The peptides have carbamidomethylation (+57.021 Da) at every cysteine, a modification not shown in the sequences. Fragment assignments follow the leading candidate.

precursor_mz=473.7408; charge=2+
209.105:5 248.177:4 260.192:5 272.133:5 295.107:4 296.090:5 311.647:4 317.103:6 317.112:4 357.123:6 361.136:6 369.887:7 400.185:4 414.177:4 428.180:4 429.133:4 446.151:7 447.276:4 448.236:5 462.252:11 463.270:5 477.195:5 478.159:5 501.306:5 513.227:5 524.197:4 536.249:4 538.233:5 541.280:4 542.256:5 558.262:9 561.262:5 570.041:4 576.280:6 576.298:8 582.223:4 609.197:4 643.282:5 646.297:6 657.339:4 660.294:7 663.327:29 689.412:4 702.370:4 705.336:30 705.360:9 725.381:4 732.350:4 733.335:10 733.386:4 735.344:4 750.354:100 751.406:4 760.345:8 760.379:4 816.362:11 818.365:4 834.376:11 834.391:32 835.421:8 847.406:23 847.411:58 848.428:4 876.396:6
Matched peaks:
448.24 y3 +WSR
576.28 y4 +Q
663.33 y5 +S
750.35 y6 +S
847.41 y7 +P
646.30 y5-NH3
732.35 y6-H2O
733.34 y6-NH3
400.19 internal PSSQ
Peptide: VPSSQWSR
Estimated probability: 0.99
PTMs: none; Molecular formula: C41H63N13O13; Explained intensity: 32%; Cleavages seen: 5 of 7; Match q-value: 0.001; Source protein: Atypical kinase COQ8, mitochondrial (coq8, Q92338); Location: 179-186; Observed mass: 945.467 Da

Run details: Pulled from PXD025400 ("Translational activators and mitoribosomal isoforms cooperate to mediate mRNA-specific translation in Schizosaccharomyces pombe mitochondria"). Source organism: Schizosaccharomyces pombe 927. The study identifies translational activators (Cbp7, Cbp8) and partners controlling Cytb and Cox1 synthesis in fission yeast mitochondria. cMyc-tagged Cbp7, Mrh5 and Ppr4 were immunoprecipitated from mitochondrial extracts, with an untagged wild type as control, and co-purifying proteins were identified by LC-MS/MS. The enzyme used for digestion was trypsin. MS instrument: timsTOF Pro.